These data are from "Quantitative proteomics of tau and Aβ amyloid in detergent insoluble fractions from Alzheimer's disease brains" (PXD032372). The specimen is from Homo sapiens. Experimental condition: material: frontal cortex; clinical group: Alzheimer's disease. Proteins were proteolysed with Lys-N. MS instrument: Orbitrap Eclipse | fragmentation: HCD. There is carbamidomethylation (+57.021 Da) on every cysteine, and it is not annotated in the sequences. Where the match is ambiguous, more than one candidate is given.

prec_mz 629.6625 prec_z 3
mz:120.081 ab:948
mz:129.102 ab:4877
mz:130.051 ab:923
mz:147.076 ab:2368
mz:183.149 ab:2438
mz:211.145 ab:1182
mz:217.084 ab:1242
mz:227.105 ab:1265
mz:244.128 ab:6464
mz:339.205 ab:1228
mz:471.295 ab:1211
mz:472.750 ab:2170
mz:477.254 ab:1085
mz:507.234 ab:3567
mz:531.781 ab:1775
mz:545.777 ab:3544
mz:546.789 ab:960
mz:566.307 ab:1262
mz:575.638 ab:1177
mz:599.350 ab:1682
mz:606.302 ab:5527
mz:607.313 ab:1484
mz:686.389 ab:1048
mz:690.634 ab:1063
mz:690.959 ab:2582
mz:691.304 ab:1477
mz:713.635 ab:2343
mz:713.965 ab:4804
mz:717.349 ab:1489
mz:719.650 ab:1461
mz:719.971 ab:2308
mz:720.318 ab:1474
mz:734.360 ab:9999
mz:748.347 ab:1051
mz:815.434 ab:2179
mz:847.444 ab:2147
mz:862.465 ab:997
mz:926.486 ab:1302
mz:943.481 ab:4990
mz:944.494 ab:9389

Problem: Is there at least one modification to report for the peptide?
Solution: No modification to report.

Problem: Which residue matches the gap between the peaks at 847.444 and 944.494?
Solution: Gap of 97.050 observed, consistent with residue mass 97.053 for proline (P).

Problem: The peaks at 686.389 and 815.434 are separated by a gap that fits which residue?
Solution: gap=129.045; residue=glutamate (E); residue mass=129.043

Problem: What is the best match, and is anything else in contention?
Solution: KQTLQSEQPLQVARCT (99%)

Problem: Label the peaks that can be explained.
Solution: 120.081 is b2-H2O++; 183.149 is PL-CO internal; 211.145 is PL internal; 217.084 is SE internal; 471.295 is b4; 472.750 is y8++; 507.234 is y4; 599.350 is b5; 606.302 is y5; 686.389 is b6; 734.360 is y6; 815.434 is b7; 847.444 is y7; 926.486 is y8-H2O; 943.481 is b8; 944.494 is y8

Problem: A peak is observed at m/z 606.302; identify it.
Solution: The ion observed at m/z 606.302 is y5. It represents the last 5 residues (VARCT), charge 1+.

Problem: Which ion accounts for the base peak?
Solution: The ion observed at m/z 734.360 is y6. It represents the last 6 residues (QVARCT), charge 1+.

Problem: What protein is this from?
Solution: 26S proteasome regulatory subunit 7 (PSMC2, P35998), residues 84 to 99.

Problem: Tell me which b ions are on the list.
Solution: b4, b5, b6, b7 and b8.